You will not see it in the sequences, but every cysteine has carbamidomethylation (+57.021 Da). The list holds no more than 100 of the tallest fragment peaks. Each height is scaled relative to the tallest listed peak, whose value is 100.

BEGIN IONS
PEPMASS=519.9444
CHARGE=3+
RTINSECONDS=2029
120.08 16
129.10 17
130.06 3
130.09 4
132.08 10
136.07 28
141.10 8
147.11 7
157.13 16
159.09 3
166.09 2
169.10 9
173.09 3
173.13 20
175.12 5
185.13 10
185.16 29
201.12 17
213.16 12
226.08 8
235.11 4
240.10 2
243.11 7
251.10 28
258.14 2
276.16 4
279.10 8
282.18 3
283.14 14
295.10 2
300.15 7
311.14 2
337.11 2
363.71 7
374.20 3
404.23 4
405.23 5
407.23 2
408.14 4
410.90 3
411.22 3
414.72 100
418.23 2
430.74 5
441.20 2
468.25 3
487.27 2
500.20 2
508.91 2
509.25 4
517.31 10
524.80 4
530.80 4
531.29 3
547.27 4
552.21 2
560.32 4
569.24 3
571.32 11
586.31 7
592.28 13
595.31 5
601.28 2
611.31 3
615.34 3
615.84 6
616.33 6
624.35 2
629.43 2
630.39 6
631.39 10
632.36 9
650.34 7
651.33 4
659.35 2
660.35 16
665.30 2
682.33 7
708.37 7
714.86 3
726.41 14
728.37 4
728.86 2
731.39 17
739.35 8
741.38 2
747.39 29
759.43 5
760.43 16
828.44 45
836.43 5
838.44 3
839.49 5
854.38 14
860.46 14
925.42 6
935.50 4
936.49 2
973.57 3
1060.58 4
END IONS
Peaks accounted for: 120.08 is imm F, 136.07 is imm Y, 175.12 is y1, 283.14 is a2, 311.14 is b2, 468.25 is y8++, 524.80 is y9++, 560.32 is y10++, 571.32 is y5, 615.34 is y11-H2O++, 615.84 is y11-NH3++, 624.35 is y11++, 708.37 is y6, 836.43 is y7, 935.50 is y8
Putative peptide: YFQALVQHPEVAR (90%)
Elemental formula: C72H108N20O19; Share of listed intensity explained: 14%; Cleavages seen: 8 of 12; Organism: Caenorhabditis elegans; Observed mass: 1556.811 Da

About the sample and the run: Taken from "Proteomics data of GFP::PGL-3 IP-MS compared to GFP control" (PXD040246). Organism(s): Caenorhabditis elegans. Digestion enzyme: trypsin. Instrument: Orbitrap Exploris 480; fragmentation: HCD.